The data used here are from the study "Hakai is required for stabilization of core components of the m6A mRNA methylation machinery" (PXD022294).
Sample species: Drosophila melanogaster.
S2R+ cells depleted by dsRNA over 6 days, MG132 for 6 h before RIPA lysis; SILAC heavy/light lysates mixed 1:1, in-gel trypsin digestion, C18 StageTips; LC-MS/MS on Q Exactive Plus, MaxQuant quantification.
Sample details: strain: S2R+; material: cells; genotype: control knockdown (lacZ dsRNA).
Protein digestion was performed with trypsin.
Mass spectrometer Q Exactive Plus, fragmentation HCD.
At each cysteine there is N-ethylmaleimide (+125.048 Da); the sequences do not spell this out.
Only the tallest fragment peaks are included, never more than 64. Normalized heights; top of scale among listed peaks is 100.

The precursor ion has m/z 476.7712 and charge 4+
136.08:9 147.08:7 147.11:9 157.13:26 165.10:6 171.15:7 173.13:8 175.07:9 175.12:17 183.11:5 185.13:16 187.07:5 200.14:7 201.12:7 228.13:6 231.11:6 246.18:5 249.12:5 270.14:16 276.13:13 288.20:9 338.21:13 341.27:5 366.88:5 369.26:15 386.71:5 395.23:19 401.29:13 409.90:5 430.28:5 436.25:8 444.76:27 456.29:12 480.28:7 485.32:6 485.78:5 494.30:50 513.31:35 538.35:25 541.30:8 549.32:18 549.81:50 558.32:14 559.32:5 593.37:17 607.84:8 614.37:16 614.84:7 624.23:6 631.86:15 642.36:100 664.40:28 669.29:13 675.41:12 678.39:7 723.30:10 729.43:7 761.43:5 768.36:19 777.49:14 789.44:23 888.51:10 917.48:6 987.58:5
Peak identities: 175.12 -> y1+ | 288.20 -> y2+ | 401.29 -> y3+ | 538.35 -> y4+ | 675.41 -> y5+ | 338.21 -> y5++ | 395.23 -> y6++ | 888.51 -> y7+ | 444.76 -> y7++ | 987.58 -> y8+ | 494.30 -> y8++ | 631.86 -> y10++ | 369.26 -> b3+ | 456.29 -> b4+ | 513.31 -> b5+ | 642.36 -> b6+ | 917.48 -> b8+ | 386.71 -> y6-NH3++ | 436.25 -> y7-NH3++ | 485.78 -> y8-NH3++ | 549.81 -> y9-NH3++ | 341.27 -> a3+ | 485.32 -> a5+ | 614.37 -> a6+ | 173.13 -> int(LS-CO) | 183.11 -> int(LS-H2O) | 187.07 -> int(GE) | 200.14 -> int(QV-CO) | 201.12 -> int(LS) | 228.13 -> int(QV) | 276.13 -> int(FQ)
Best match: RVLSGEFQVVNHHLLR (confident)
Modified residues: none; Calculated monoisotopic mass: 1903.0540 Da; Share of listed intensity explained: 60%; Order taken from the database: R1-L3, F7-Q8
Probable second peptide in the scan: SSLALAYVK [z=2] - 147.11 -> y1+ | 175.07 -> b2+ | 246.18 -> y2+ | 480.28 -> y4+ | 593.37 -> y5+ | 664.40 -> y6+ | 777.49 -> y7+